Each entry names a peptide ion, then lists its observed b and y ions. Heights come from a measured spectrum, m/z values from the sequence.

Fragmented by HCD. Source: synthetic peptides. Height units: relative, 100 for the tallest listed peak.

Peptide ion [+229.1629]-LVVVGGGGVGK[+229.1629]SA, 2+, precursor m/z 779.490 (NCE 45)
<pre>
343.25,100 "b1"
442.32,79 "b2"
534.34,6 "y3"
541.39,36 "b3"
591.37,14 "y4"
640.46,7 "b4"
690.43,3 "y5"
697.48,3 "b5"
747.46,3 "y6"
754.50,2 "b6"
804.48,3 "y7"
811.52,2 "b7"
861.50,3 "y8"
868.55,4 "b8"
918.52,8 "y9"
1017.59,4 "y10"
1116.66,2 "y11"
</pre>

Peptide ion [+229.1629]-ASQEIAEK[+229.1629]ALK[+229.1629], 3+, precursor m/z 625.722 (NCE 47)
<pre>
301.21,77 "b1"
376.28,93 "y1"
388.24,47 "b2"
459.33,12 "y4²⁺"
489.36,43 "y2"
516.30,51 "b3"
523.85,6 "y5²⁺"
559.37,9 "y6²⁺"
560.40,47 "y3"
615.91,6 "y7²⁺"
645.34,100 "b4"
658.38,14 "b8²⁺"
693.90,9 "b9²⁺"
750.45,3 "b10²⁺"
758.42,34 "b5"
787.98,3 "y10²⁺"
829.46,24 "b6"
917.65,5 "y4"
958.50,22 "b7"
1046.70,4 "y5"
1117.73,6 "y6"
1315.76,2 "b8"
</pre>

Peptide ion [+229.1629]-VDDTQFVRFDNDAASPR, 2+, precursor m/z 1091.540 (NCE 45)
<pre>
175.12,54 "y1"
272.17,46 "y2"
329.24,29 "b1"
359.20,11 "y3"
430.24,11 "y4"
444.27,49 "b2"
501.28,100 "y5"
559.29,78 "b3"
616.30,15 "y6"
660.34,18 "b4"
726.87,5 "b10²⁺"
730.35,30 "y7"
788.40,45 "b5"
841.40,7 "b12²⁺"
845.37,5 "y8"
935.47,21 "b6"
992.44,6 "y9"
1034.54,11 "b7"
</pre>

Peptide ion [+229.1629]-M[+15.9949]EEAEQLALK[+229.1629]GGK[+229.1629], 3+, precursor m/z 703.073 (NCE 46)
<pre>
376.28,28 "y1"
377.21,6 "b1"
424.29,11 "y4²⁺"
433.30,21 "y2"
480.83,12 "y5²⁺"
490.32,100 "y3"
506.25,6 "b2"
516.35,17 "y6²⁺"
572.89,9 "y7²⁺"
635.29,9 "b3"
636.92,7 "y8²⁺"
701.45,5 "y9²⁺"
706.33,7 "b4"
736.96,7 "y10²⁺"
801.48,6 "y11²⁺"
835.37,7 "b5"
847.58,22 "y4"
866.01,7 "y12²⁺"
960.66,15 "y5"
963.43,6 "b6"
1031.70,17 "y6"
1144.78,6 "y7"
1272.84,3 "y8"
1731.94,4 "b12"
</pre>

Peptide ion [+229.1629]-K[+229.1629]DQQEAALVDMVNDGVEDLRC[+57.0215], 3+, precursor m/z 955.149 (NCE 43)
<pre>
179.05,11 "y1"
294.22,3 "b1²⁺"
335.15,6 "y2"
351.73,51 "b2²⁺"
415.76,15 "b3²⁺"
448.23,83 "y3"
479.79,28 "b4²⁺"
544.31,100 "b5²⁺"
563.26,8 "y4"
579.83,97 "b6²⁺"
587.43,6 "b1"
615.35,72 "b7²⁺"
671.89,17 "b8²⁺"
692.30,3 "y5"
702.46,16 "b2"
721.42,3 "b9²⁺"
778.94,23 "b10²⁺"
830.51,4 "b3"
848.39,37 "y7"
958.57,4 "b4"
963.42,3 "y8"
1077.46,7 "y9"
1087.61,6 "b5"
1158.65,6 "b6"
1176.53,3 "y10"
1229.69,4 "b7"
1307.57,5 "y11"
1422.60,3 "y12"
</pre>

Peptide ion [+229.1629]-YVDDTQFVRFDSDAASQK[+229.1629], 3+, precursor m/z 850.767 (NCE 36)
<pre>
376.28,71 "y1"
393.23,69 "b1"
492.30,31 "b2"
504.33,21 "y2"
591.37,45 "y3"
607.33,63 "b3"
662.40,29 "y4"
677.35,21 "y10²⁺"
722.36,100 "b4"
726.89,4 "y11²⁺"
733.44,85 "y5"
800.42,5 "y12²⁺"
808.40,51 "b11²⁺"
823.40,21 "b5"
848.47,8 "y6"
909.43,50 "b13²⁺"
914.97,52 "y14²⁺"
935.50,39 "y7"
944.95,5 "b14²⁺"
951.46,39 "b6"
972.49,25 "y15²⁺"
980.47,6 "b15²⁺"
1030.00,7 "y16²⁺"
1050.53,11 "y8"
1079.53,10 "y17²⁺"
1088.01,6 "b17²⁺"
1098.53,15 "b7"
1197.60,62 "b8"
</pre>

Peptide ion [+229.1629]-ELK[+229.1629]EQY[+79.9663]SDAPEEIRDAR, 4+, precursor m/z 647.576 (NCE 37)
<pre>
175.12,9 "y1"
246.16,100 "y2"
259.15,1 "y4²⁺"
315.69,27 "y5²⁺"
359.21,8 "b1"
361.18,3 "y3"
380.21,9 "y6²⁺"
415.28,9 "b3²⁺"
472.30,3 "b2"
479.80,9 "b4²⁺"
493.26,9 "y8²⁺"
528.78,51 "y9²⁺"
543.83,11 "b5²⁺"
586.29,1 "y10²⁺"
629.80,2 "y11²⁺"
665.35,3 "b6²⁺"
706.00,1 "y15³⁺"
708.86,2 "b7²⁺"
743.04,3 "b14³⁺"
743.70,3 "y16³⁺"
766.38,43 "b8²⁺"
781.38,33 "b15³⁺"
801.89,11 "b9²⁺"
805.06,5 "b16³⁺"
914.94,3 "b11²⁺"
979.46,2 "b12²⁺"
</pre>

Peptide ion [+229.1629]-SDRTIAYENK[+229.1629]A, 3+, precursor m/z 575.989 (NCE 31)
<pre>
294.67,45 "b3²⁺"
345.19,36 "b4²⁺"
401.73,15 "b5²⁺"
427.23,18 "y5²⁺"
432.23,52 "b2"
437.25,33 "b6²⁺"
447.31,33 "y2"
518.78,39 "b7²⁺"
519.30,21 "y7²⁺"
569.82,12 "y8²⁺"
583.31,100 "b8²⁺"
640.33,15 "b9²⁺"
647.87,79 "y9²⁺"
690.40,58 "y4"
853.46,48 "y5"
924.50,24 "y6"
1037.58,12 "y7"
1138.63,15 "y8"
</pre>

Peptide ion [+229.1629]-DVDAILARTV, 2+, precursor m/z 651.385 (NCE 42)
<pre>
118.09,4 "y1"
219.13,23 "y2"
345.20,70 "b1"
375.24,10 "y3"
444.27,13 "b2"
446.27,9 "y4"
542.32,18 "b8²⁺"
559.29,88 "b3"
592.85,3 "b9²⁺"
630.33,100 "b4"
672.44,5 "y6"
856.50,19 "b6"
858.50,14 "y8"
927.53,7 "b7"
957.57,19 "y9"
</pre>

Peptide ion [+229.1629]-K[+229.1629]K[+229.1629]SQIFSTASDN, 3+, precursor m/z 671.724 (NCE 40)
<pre>
133.06,90 "y1"
248.09,26 "y2"
294.22,3 "b1²⁺"
335.12,10 "y3"
406.16,3 "y4"
472.85,6 "b2²⁺"
516.36,14 "b3²⁺"
580.39,100 "b4²⁺"
587.43,5 "b1"
636.93,73 "b5²⁺"
710.47,67 "b6²⁺"
753.98,73 "b7²⁺"
804.51,38 "b8²⁺"
840.03,15 "b9²⁺"
941.06,13 "b11²⁺"
</pre>

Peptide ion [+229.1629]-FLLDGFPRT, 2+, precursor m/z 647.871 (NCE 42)
<pre>
120.07,2 "y1"
373.22,9 "y3"
377.24,34 "b1"
490.32,36 "b2"
577.31,100 "y5"
588.34,3 "b8²⁺"
603.41,21 "b3"
692.34,23 "y6"
718.43,41 "b4"
775.46,30 "b5"
805.42,7 "y7"
918.50,5 "y8"
922.52,11 "b6"
1019.58,1 "b7"
</pre>

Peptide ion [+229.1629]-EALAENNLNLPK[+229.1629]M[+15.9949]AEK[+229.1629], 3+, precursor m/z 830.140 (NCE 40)
<pre>
359.21,73 "b1"
376.28,48 "y1"
430.25,83 "b2"
505.32,19 "y2"
543.33,100 "b3"
576.36,31 "y3"
589.35,8 "y6²⁺"
614.37,91 "b4"
645.90,2 "y7²⁺"
723.39,3 "y4"
743.41,72 "b5"
857.46,57 "b6"
883.51,10 "b12²⁺"
971.50,75 "b7"
1057.07,1 "b15²⁺"
1065.60,1 "y15²⁺"
1080.65,2 "y5"
1084.58,28 "b8"
1177.70,6 "y6"
1198.63,47 "b9"
1311.71,19 "b10"
1408.76,3 "b11"
</pre>